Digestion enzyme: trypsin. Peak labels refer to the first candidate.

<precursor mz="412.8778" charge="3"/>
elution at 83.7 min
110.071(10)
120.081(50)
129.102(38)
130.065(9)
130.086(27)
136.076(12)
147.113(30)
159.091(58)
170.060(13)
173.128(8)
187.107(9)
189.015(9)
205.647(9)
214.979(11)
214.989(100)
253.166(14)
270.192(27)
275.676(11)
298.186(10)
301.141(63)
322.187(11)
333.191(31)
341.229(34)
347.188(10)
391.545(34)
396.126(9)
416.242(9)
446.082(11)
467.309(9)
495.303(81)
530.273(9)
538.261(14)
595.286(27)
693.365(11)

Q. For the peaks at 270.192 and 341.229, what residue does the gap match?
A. The spacing comes out at 71.037. That corresponds to alanine (A), residue mass 71.037.

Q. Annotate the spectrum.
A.
immonium F	120.081
y1-H2O	129.102
y1-NH3	130.086
y1	147.113
immonium W	159.091
b2-NH3	253.166
b2	270.192
y2	333.191
b3	341.229
precursor-CH4SO^3	391.545
a5	467.309
b5	495.303
y4	595.286
b7-CH4SO	693.365

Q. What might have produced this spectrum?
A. LRAPGM[Oxidation]DFWK
ID confidence: near certain

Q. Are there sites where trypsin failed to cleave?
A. 1; cleavage was missed after R2.

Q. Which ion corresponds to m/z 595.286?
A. That's y4 at m/z 595.286, in other words the last 4 residues (DFWK), charge 1+.

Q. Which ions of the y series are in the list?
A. y1, y2 and y4.